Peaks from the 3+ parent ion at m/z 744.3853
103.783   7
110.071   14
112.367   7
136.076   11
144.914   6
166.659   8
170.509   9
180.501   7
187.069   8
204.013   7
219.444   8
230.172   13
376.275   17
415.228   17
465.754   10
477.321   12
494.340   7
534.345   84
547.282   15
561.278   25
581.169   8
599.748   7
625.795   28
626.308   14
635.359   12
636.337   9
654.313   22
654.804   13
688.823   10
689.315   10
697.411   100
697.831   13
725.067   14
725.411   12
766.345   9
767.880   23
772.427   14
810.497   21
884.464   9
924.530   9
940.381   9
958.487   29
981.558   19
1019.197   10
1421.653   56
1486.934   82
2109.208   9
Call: [TMT6plex]-YLEHGEYEGNLYGTK[TMT6plex], 99%
Theoretical neutral mass: 2230.1312 Da; Precursor error: +1.3 ppm; Bond coverage: 12 of 14; Order not shown by the fragments: Y1-E3
Explained peaks:
697.41: y4
534.35: y3
1421.65: b10
958.49: b6
625.80: b8^2
561.28: b7^2
767.88: b11^2
654.31: b9^2
810.50: y5
981.56: y7
415.23: b5^2
376.28: y1
547.28: y8-NH3^2
110.07: imm(H)
772.43: b4
230.17: whole tag
635.36: b3
477.32: y2
136.08: imm(Y)
924.53: y6

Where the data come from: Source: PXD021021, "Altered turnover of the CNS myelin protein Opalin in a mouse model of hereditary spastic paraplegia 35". Sample organism: Mus musculus. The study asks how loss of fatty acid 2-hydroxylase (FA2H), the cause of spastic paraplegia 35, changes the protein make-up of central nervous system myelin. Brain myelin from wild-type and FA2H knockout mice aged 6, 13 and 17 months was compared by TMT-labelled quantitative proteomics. Sample conditions: material: brain myelin; mixed conditions: wild type and FA2H knockout at 6, 13 and 17 months. The digestion used trypsin. Which instrument? LTQ Orbitrap Velos. Peaks come from MaxQuant's processed lists, in which most multiply charged fragments are given as 1+.